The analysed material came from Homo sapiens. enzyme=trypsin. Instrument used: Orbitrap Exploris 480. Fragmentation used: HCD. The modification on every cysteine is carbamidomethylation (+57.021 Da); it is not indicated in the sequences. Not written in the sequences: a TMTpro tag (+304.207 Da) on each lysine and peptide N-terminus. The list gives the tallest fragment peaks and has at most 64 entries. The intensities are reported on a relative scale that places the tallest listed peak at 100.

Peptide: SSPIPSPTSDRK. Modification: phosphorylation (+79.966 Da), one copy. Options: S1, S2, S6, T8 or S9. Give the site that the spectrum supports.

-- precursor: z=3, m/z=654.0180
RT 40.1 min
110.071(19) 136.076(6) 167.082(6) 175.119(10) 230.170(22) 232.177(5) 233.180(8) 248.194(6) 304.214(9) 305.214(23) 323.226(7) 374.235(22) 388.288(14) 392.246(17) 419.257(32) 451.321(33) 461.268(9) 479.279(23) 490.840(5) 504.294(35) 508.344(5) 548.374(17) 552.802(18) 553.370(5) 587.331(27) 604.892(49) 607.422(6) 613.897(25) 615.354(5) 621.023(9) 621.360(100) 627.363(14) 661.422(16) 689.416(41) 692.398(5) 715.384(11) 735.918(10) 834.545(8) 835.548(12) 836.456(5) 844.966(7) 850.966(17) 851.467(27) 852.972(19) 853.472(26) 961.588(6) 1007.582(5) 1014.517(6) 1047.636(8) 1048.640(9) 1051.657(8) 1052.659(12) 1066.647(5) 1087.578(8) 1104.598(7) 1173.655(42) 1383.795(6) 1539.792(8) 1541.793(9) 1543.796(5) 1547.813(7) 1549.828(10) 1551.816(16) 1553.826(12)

Ion(s) y6 2+ at 504.294 and y6 at 1007.582: match for S6, no match for T8. The ion evidence from y6 2+ at 504.294 and y6 at 1007.582 matches a modified S6 and not a modification on S9. Looking at b2 at 479.279 and b4 at 689.416, the match is with S6, not with S2. S6 is the site: SSPIPS[Phospho]PTSDRK.

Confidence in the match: 0.99
Fragment matches:
451.321  y1
607.422  y2
304.214  y2 2+
1007.582  y6
504.294  y6 2+
392.246  b1
479.279  b2
689.416  b4
1173.655  y8-H3PO4
587.331  y8-H3PO4 2+
1383.795  y10-H3PO4
692.398  y10-H3PO4 2+
735.918  y11-H3PO4 2+
461.268  b2-H2O
661.422  a4
621.360  precursor-H3PO4 3+
305.214  tag ion